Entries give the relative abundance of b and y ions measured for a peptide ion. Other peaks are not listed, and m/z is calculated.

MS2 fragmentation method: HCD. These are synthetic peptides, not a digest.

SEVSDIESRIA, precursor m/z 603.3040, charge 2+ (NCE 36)
* 203.139 [2] = y2
* 217.082 [98] = b2
* 288.161 [2] = y5 2+
* 316.150 [14] = b3
* 359.240 [3] = y3
* 403.182 [3] = b4
* 446.272 [36] = y4
* 518.209 [3] = b5
* 575.315 [32] = y5
* 688.399 [41] = y6
* 803.426 [33] = y7
* 890.458 [100] = y8
* 989.526 [44] = y9
* 1003.469 [3] = b9

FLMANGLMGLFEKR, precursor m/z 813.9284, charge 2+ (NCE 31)
* 175.119 [24] = y1
* 261.160 [100] = b2
* 303.214 [28] = y2
* 392.200 [29] = b3
* 432.257 [8] = y3
* 463.237 [8] = b4
* 525.792 [3] = y9 2+
* 577.280 [3] = b5
* 579.325 [24] = y4
* 582.813 [15] = y10 2+
* 618.332 [30] = y11 2+
* 634.302 [8] = b6
* 683.852 [62] = y12 2+
* 692.409 [7] = y5
* 740.394 [20] = y13 2+
* 749.430 [61] = y6
* 880.471 [83] = y7
* 993.555 [22] = y8
* 1050.576 [64] = y9
* 1164.619 [76] = y10
* 1235.656 [64] = y11
* 1366.697 [46] = y12

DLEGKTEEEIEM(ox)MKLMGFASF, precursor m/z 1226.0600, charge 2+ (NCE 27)
* 229.118 [27] = b2
* 253.118 [18] = y2
* 358.161 [29] = b3
* 415.182 [20] = b4
* 528.245 [19] = y5
* 543.277 [39] = b5
* 644.325 [45] = b6
* 659.286 [62] = y6
* 772.370 [28] = y7
* 773.368 [38] = b7
* 896.921 [26] = b15 2+
* 900.465 [57] = y8
* 902.410 [48] = b8
* 962.441 [60] = b16 2+
* 990.952 [15] = b17 2+
* 1031.453 [51] = b9
* 1047.483 [100] = y18 2+
* 1064.486 [46] = b18 2+
* 1100.005 [100] = b19 2+
* 1112.005 [53] = y19 2+
* 1143.521 [79] = b20 2+
* 1144.537 [84] = b10
* 1168.547 [63] = y20 2+
* 1178.541 [39] = y10
* 1273.579 [35] = b11
* 1307.583 [39] = y11
* 1420.667 [23] = y12

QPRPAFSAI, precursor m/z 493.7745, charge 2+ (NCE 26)
* 132.102 [100] = y1
* 203.139 [40] = y2
* 437.239 [20] = y4
* 784.410 [24] = b7
* 855.447 [61] = b8

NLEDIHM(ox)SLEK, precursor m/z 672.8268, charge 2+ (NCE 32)
* 147.113 [38] = y1
* 228.134 [100] = b2
* 276.155 [22] = y2
* 312.157 [3] = y5 2+
* 357.177 [30] = b3
* 380.687 [9] = y6 2+
* 389.239 [7] = y3
* 435.195 [1] = b7 2+
* 437.229 [11] = y7 2+
* 472.204 [38] = b4
* 476.271 [27] = y4
* 478.711 [2] = b8 2+
* 494.742 [11] = y8 2+
* 559.263 [20] = y9 2+
* 585.288 [5] = b5
* 599.774 [1] = b10 2+
* 615.805 [27] = y10 2+
* 623.307 [38] = y5
* 722.347 [12] = b6
* 760.366 [67] = y6
* 869.382 [6] = b7
* 873.450 [25] = y7
* 956.414 [6] = b8
* 988.477 [46] = y8
* 1069.498 [4] = b9
* 1117.519 [58] = y9
* 1198.541 [5] = b10
* 1230.604 [1] = y10

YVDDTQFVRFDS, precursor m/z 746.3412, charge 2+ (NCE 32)
* 221.077 [2] = y2
* 263.139 [33] = b2
* 378.166 [12] = b3
* 493.193 [7] = b4
* 524.246 [38] = y4
* 594.241 [4] = b5
* 623.315 [21] = y5
* 770.383 [42] = y6
* 898.442 [36] = y7
* 999.489 [49] = y8
* 1114.516 [28] = y9
* 1229.543 [100] = y10
* 1328.612 [9] = y11

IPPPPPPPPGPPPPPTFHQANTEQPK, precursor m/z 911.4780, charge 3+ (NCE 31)
* 147.113 [15] = y1
* 211.144 [36] = b2
* 244.166 [100] = y2
* 372.224 [19] = y3
* 526.760 [25] = y9 2+
* 600.294 [14] = y10 2+
* 602.314 [14] = y5
* 699.344 [11] = y12 2+
* 716.357 [14] = y6
* 747.870 [38] = y13 2+
* 787.394 [44] = y7
* 796.397 [61] = y14 2+
* 844.923 [54] = y15 2+
* 893.450 [45] = y16 2+
* 915.453 [54] = y8
* 921.960 [18] = y17 2+
* 970.487 [27] = y18 2+
* 1019.013 [60] = y19 2+
* 1052.512 [26] = y9
* 1067.539 [61] = y20 2+
* 1116.066 [35] = y21 2+
* 1116.584 [69] = b22 2+
* 1164.592 [29] = y22 2+
* 1397.681 [39] = y12
* 1494.734 [51] = y13
* 1591.786 [26] = y14

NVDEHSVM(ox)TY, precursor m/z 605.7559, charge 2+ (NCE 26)
* 182.081 [45] = y1
* 214.119 [39] = b2
* 283.129 [87] = y2
* 430.164 [12] = y3
* 464.695 [23] = b8 2+
* 515.219 [12] = b9 2+
* 595.247 [9] = b5
* 682.279 [11] = b6
* 781.348 [33] = b7
* 928.383 [100] = b8
* 997.393 [78] = y8
* 1029.431 [29] = b9

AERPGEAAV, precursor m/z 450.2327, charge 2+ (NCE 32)
* 118.086 [53] = y1
* 189.123 [26] = y2
* 201.087 [4] = b2
* 256.135 [2] = b5 2+
* 260.160 [1] = y3
* 320.656 [6] = b6 2+
* 356.175 [19] = b7 2+
* 357.188 [17] = b3
* 391.693 [10] = b8 2+
* 511.262 [8] = b5
* 543.277 [3] = y6
* 640.305 [75] = b6
* 699.378 [6] = y7
* 711.342 [100] = b7
* 782.379 [74] = b8
* 828.421 [2] = y8

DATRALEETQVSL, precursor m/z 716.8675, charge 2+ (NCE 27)
* 132.102 [14] = y1
* 187.071 [5] = b2
* 219.134 [100] = y2
* 288.119 [2] = b3
* 318.202 [20] = y3
* 379.196 [3] = b7 2+
* 443.717 [15] = b8 2+
* 444.220 [10] = b4
* 446.261 [6] = y4
* 494.241 [36] = b9 2+
* 515.257 [8] = b5
* 547.309 [6] = y5
* 558.270 [39] = b10 2+
* 607.804 [31] = b11 2+
* 628.341 [38] = b6
* 651.320 [27] = b12 2+
* 676.351 [3] = y6
* 757.384 [36] = b7
* 886.427 [52] = b8
* 987.474 [29] = b9
* 1115.533 [92] = b10
* 1214.601 [40] = b11

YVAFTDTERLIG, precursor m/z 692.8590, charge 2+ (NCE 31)
* 263.139 [65] = b2
* 334.176 [30] = b3
* 688.399 [20] = y6
* 803.426 [22] = y7
* 904.473 [53] = y8
* 1051.542 [43] = y9
* 1122.579 [100] = y10

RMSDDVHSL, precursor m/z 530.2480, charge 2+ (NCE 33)
* 110.071 [78] = imm. H
* 132.102 [4] = y1
* 219.134 [9] = y2
* 356.193 [11] = y3
* 421.185 [38] = b7 2+
* 455.261 [5] = y4
* 464.701 [24] = b8 2+
* 490.208 [9] = b4
* 605.235 [100] = b5
* 704.303 [95] = b6
* 841.362 [8] = b7